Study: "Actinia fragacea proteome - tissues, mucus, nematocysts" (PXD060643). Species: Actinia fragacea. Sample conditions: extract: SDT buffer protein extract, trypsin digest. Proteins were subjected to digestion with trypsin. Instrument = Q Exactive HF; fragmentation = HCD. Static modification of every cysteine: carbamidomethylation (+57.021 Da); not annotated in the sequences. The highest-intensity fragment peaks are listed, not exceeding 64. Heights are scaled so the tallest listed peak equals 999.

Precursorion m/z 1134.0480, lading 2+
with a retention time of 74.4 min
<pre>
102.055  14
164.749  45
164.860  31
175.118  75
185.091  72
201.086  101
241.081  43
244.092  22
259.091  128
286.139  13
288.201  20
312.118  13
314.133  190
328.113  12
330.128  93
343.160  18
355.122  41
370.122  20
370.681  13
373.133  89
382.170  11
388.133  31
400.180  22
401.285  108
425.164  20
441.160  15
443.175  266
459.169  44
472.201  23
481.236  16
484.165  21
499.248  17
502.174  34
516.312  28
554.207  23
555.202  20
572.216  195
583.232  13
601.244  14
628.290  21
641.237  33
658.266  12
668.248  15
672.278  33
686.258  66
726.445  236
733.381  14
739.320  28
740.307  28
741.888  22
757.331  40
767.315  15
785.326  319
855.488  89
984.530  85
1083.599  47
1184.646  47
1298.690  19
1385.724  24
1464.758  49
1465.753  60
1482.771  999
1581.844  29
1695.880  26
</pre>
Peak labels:
175.118 → y1
288.201 → y2
401.285 → y3
516.312 → y4
726.445 → y6
855.488 → y7
984.530 → y8
1083.599 → y9
1184.646 → y10
1298.690 → y11
1385.724 → y12
1482.771 → y13
741.888 → y13++
1581.844 → y14
1695.880 → y15
185.091 → b2
314.133 → b3
443.175 → b4
572.216 → b5
686.258 → b6
785.326 → b7
1464.758 → y13-H2O
1465.753 → y13-NH3
733.381 → y13-NH3++
425.164 → b4-H2O
554.207 → b5-H2O
668.248 → b6-H2O
767.315 → b7-H2O
286.139 → a3
658.266 → a6
757.331 → a7
201.086 → internal AE
241.081 → internal EE-H2O
244.092 → internal EN
259.091 → internal EE
312.118 → internal AEE-H2O
330.128 → internal AEE
343.160 → internal ENV
355.122 → internal EEN-H2O
370.122 → internal EEE-H2O
373.133 → internal EEN
388.133 → internal EEE
400.180 → internal PSNT
459.169 → internal AEEE
472.201 → internal EENV
499.248 → internal PSNTV
502.174 → internal EEEN
628.290 → internal PSNTVE
102.055 → imm(E)
Potential peptides:
1) [+42.0106]-AAEEENVPSNTVEEPLDLIR, confident, 99%
Modified residues: acetylation on the N-terminus
Elemental formula: C96H155N25O38
Calculated mass: 2266.0965 Da
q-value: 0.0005
Source protein: U6 snRNA-associated Sm-like protein LSm3 (LOC116289412, A0A6P8H714)
Residues: 2-21
Measured neutral mass: 2266.081 Da
Order taken from the database: A1-A2, P15-L16